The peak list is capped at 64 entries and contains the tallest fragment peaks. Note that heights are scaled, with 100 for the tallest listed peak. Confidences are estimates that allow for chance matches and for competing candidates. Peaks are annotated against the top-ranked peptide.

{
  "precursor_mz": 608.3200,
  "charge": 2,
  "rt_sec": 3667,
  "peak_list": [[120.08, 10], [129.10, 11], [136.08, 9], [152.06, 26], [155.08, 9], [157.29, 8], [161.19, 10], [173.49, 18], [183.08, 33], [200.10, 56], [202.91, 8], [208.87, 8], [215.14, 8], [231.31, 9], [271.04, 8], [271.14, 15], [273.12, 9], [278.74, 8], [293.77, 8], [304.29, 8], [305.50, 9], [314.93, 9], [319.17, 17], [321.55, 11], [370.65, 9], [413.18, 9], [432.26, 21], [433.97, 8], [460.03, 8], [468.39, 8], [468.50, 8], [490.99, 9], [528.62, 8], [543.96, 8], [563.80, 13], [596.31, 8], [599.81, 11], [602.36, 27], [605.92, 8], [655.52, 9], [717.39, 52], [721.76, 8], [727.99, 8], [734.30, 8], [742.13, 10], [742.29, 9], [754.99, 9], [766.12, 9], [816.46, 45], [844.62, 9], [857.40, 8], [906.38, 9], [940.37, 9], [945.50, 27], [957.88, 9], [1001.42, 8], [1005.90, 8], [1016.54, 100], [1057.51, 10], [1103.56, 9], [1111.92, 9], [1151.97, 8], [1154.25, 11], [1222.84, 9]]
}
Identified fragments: 183.08 b2-NH3, 200.10 b2, 271.14 b3, 319.17 y3, 432.26 y4, 563.80 y11-H2O++, 599.81 parent-NH3++, 602.36 y6, 717.39 y7, 816.46 y8, 945.50 y9, 1016.54 y10
Peptide: AQAEVDAVLGSR, 99%
Modified residues: none; Share of listed intensity explained: 46%; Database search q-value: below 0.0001; From protein: CYP97C3 (A5YU13); Taxon: Chlamydomonas reinhardtii; Residues the ladder does not order: A1-Q2, A7-V8, G10-R12

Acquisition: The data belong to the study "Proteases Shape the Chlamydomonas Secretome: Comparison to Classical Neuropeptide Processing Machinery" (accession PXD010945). The sample is from Chlamydomonas reinhardtii. The sample: material: soluble secretome of mating gametes; extract: SDS-PAGE gel slice, tryptic digest. Digested with trypsin. Measurements were performed with Orbitrap Fusion as the instrument.